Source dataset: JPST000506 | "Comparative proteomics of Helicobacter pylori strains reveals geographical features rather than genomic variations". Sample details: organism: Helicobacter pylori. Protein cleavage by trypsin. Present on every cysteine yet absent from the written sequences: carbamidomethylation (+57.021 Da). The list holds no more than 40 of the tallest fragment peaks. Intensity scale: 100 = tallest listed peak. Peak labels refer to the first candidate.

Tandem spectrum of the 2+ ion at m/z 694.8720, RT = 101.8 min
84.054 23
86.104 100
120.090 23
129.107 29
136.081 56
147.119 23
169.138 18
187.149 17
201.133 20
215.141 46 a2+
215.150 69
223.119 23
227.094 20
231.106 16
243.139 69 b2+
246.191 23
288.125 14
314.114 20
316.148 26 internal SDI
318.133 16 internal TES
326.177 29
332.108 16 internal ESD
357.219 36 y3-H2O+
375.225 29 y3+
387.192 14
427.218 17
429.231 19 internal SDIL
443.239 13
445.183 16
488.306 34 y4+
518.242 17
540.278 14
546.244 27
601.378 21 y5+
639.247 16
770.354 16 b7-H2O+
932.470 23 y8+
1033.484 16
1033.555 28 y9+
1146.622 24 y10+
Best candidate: IEITESDILEVK
Certainty: 99%
Monoisotopic mass: 1387.7446 Da
Matched intensity: 37%
Neutral mass: 1387.729 Da